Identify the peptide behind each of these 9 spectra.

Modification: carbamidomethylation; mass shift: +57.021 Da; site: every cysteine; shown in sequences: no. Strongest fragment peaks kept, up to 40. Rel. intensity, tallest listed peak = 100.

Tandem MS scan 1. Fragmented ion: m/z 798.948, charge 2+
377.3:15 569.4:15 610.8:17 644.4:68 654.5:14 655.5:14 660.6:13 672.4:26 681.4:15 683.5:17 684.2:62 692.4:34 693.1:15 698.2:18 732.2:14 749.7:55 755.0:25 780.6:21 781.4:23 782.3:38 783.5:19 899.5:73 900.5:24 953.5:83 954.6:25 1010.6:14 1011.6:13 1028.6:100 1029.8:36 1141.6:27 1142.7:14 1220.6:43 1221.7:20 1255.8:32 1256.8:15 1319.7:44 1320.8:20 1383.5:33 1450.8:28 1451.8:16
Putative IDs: {"VNQNIEVRPGIVMK": "almost certain"}
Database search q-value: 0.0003; Order not shown by the fragments: V7-R8, P9-I11
Ion assignments:
377.3 y(3)
569.4 b(5)
610.8 b(11) 2+
644.4 y(6)
660.6 b(12) 2+
681.4 b(6)-NH3
683.5 y(12)-H2O 2+
692.4 y(12) 2+
698.2 b(6)
749.7 y(13) 2+
899.5 y(8)
900.5 y(8) isotope
953.5 b(8)
954.6 b(8) isotope
1010.6 y(9)-H2O
1028.6 y(9)
1029.8 y(9) isotope
1141.6 y(10)
1142.7 y(10) isotope
1220.6 b(11)
1221.7 b(11) isotope
1255.8 y(11)
1256.8 y(11) isotope
1319.7 b(12)
1320.8 b(12) isotope
1383.5 y(12)
1450.8 b(13)
1451.8 b(13) isotope

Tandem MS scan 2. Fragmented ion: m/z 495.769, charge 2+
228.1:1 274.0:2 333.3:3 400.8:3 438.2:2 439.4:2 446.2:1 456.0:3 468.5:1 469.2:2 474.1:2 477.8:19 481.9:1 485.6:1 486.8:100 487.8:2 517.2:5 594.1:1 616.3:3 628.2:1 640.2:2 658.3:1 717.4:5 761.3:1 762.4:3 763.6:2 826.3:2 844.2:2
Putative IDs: {"DGTTVALWK": "almost certain"}
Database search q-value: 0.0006; Order not shown by the fragments: D1-T3, A6-K9
Ion assignments:
400.8 y(7)-H2O 2+
456.0 b(5)-H2O
474.1 b(5)
486.8 precursor-H2O 2+
517.2 y(4)
616.3 y(5)
717.4 y(6)
826.3 b(8)-H2O

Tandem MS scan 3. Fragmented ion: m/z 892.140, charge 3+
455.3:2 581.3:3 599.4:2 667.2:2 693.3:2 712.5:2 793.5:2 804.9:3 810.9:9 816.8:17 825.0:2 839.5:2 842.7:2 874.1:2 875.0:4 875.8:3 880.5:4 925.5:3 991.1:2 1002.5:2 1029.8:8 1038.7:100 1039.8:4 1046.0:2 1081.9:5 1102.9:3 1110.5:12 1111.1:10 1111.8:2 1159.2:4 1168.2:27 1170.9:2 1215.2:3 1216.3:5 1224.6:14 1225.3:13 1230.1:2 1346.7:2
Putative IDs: {"ILLDGSPETPIDYIQVHIAHVESK": "highly likely"}
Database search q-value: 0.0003; Order not shown by the fragments: S6-E8, P10-K24
Ion assignments:
455.3 b(4)
810.9 y(22)-H2O 3+
816.8 y(22) 3+
875.0 y(15) 2+
925.5 y(16) 2+
1002.5 y(9)-NH3
1029.8 b(19)-H2O 2+ or y(18)-H2O 2+
1038.7 y(18) 2+ or b(19) 2+
1081.9 y(19) 2+
1110.5 y(20) 2+
1159.2 y(21)-H2O 2+
1168.2 y(21) 2+
1224.6 y(22) 2+

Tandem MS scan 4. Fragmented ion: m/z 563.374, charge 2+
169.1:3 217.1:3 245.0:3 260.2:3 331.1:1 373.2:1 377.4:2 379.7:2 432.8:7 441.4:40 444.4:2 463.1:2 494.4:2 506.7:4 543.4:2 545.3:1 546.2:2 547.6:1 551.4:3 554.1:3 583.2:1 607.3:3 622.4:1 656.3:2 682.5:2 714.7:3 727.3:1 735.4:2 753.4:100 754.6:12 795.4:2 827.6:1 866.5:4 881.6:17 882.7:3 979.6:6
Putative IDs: {"LMKPLVLALK": "almost certain"}
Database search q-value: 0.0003; Order not shown by the fragments: P4-L5, L7-A8
Ion assignments:
217.1 a(2)
245.0 b(2)
260.2 y(2)
441.4 y(8) 2+
506.7 y(9) 2+
543.4 y(5)
682.5 b(6)
735.4 y(7)-H2O
753.4 y(7)
754.6 y(7) isotope
866.5 b(8)
881.6 y(8)
882.7 y(8) isotope
979.6 b(9)

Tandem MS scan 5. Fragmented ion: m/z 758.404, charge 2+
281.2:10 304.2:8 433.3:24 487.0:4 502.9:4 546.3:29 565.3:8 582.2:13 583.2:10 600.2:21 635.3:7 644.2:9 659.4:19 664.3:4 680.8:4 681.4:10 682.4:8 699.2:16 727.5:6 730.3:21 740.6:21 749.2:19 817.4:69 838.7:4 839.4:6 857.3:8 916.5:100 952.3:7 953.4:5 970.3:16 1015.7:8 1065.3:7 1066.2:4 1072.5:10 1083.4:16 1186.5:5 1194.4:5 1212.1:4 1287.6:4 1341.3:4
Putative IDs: {"IDTNGVVSALLEER": "almost certain"}
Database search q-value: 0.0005; Order not shown by the fragments: I1-D2, E13-R14
Ion assignments:
304.2 y(2)
433.3 y(3)
546.3 y(4)
582.2 b(6)-H2O
600.2 b(6)
635.3 y(12)-H2O 2+
644.2 y(12) 2+
659.4 y(5)
681.4 b(7)-H2O
699.2 b(7)
730.3 y(6)
749.2 precursor-H2O 2+
817.4 y(7)
839.4 b(9)-H2O
857.3 b(9)
916.5 y(8)
952.3 b(10)-H2O
970.3 b(10)
1015.7 y(9)
1065.3 b(11)-H2O
1066.2 b(11)-H2O isotope
1072.5 y(10)
1083.4 b(11)
1186.5 y(11)
1287.6 y(12)

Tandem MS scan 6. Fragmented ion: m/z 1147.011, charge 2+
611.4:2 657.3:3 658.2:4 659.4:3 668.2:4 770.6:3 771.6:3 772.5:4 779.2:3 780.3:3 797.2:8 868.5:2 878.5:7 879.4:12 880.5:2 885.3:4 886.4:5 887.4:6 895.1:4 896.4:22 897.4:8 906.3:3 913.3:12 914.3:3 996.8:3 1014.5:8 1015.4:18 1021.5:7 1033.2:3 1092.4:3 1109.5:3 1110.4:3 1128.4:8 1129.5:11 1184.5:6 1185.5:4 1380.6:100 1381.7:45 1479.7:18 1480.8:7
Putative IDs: {"LDGNNNWVPVYDDDDWSLR": "highly likely"}
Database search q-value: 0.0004; Order not shown by the fragments: L1-W7, P9-V10, D13-R19
Ion assignments:
658.2 y(5)-H2O
797.2 b(7)-NH3
896.4 b(8)-NH3
897.4 b(8)-NH3 isotope
906.3 y(7)
913.3 b(8)
914.3 b(8) isotope
1021.5 y(8)
1092.4 b(10)-NH3
1109.5 b(10)
1184.5 y(9)
1185.5 y(9) isotope
1380.6 y(11)
1381.7 y(11) isotope
1479.7 y(12)
1480.8 y(12) isotope

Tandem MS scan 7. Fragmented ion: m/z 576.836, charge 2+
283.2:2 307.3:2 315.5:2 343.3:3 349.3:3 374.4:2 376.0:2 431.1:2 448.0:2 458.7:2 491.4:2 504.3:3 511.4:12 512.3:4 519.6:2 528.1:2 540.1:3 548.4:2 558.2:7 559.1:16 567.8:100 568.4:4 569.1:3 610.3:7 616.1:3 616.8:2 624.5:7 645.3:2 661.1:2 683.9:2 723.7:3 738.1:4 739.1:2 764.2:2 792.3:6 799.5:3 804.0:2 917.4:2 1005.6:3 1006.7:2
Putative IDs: {"ELGDKVPAPVK": "almost certain"}
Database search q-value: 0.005; Order not shown by the fragments: E1-K5, P7-A8, P9-K11
Ion assignments:
343.3 y(3)
511.4 y(5)
512.3 y(5) isotope
567.8 precursor-H2O 2+
610.3 y(6)
624.5 b(6)-H2O
1005.6 y(10)-H2O

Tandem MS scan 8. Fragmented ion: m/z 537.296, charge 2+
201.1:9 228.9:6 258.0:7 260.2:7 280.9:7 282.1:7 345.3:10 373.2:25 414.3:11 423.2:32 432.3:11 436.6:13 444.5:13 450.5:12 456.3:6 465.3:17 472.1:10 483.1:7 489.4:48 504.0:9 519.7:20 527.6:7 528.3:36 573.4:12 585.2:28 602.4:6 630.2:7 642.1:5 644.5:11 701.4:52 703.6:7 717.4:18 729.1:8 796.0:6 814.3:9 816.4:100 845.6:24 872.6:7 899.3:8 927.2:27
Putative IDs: {"SGIDGAEALIK": "almost certain"}
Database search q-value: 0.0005; Order not shown by the fragments: S1-G2, A8-L9
Ion assignments:
258.0 b(3)
260.2 y(2)
345.3 a(4)
373.2 b(4) or y(3)
444.5 y(4)
456.3 y(9)-H2O 2+
465.3 y(9) 2+
483.1 b(6)-H2O
528.3 precursor-H2O 2+
573.4 y(5)
602.4 a(7)
630.2 b(7)
644.5 y(6)
701.4 y(7)
814.3 b(9)
816.4 y(8)
927.2 b(10)

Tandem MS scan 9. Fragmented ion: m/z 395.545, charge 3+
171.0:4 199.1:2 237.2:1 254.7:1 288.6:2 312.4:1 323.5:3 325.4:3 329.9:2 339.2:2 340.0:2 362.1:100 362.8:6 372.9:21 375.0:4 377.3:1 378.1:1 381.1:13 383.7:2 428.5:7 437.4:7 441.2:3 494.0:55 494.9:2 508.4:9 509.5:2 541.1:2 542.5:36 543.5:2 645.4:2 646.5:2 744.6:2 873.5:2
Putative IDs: {"TPIEVHFWR": "almost certain"}
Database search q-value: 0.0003; Order not shown by the fragments: F7-R9
Ion assignments:
171.0 a(2)
323.5 y(4) 2+
339.2 b(6) 2+
362.1 y(8) 3+
372.9 y(5) 2+
428.5 y(6)-H2O 2+
437.4 y(6) 2+
441.2 b(4)
494.0 y(7) 2+
508.4 y(3)
509.5 y(3) isotope
542.5 y(8) 2+
645.4 y(4)

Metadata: The sample was sourced from Oryza sativa. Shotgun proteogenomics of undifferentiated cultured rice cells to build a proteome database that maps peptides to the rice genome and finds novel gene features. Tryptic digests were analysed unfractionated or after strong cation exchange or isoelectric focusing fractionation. Proteins were proteolysed with trypsin. Note that the instrument was LTQ Orbitrap. Expect fragment mass errors of up to 0.5 m/z.